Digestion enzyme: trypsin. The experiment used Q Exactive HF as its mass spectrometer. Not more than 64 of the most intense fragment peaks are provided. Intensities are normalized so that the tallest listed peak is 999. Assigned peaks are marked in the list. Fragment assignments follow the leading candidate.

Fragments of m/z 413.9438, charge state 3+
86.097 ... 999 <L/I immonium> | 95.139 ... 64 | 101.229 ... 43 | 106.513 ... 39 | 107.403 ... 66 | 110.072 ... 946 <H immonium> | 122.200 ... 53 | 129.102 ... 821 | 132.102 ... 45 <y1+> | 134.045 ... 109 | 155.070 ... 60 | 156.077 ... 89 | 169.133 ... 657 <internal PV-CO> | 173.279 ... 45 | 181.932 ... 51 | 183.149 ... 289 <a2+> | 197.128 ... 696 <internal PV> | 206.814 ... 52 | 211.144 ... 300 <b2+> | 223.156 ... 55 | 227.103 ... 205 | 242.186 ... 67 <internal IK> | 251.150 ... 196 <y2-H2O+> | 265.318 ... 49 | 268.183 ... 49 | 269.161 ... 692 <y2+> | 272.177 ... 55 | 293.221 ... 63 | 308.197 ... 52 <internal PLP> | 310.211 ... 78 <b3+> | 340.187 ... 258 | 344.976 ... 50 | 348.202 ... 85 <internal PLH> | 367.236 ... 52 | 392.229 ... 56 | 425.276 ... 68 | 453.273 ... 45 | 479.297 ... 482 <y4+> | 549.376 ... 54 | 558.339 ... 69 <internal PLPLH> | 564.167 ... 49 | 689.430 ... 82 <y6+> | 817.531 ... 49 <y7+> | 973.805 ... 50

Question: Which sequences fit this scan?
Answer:
  LPVIKPLPLHL (prob. 99%)

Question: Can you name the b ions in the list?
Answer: b2 and b3.

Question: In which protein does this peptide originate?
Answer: C-1-tetrahydrofolate synthase, mitochondrial (MIS1, P09440), residues 330 to 340.

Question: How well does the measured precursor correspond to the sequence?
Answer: The calculated m/z is 413.9444, so the error is -1.5 ppm.

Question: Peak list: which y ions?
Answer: y1, y2, y4, y6 and y7.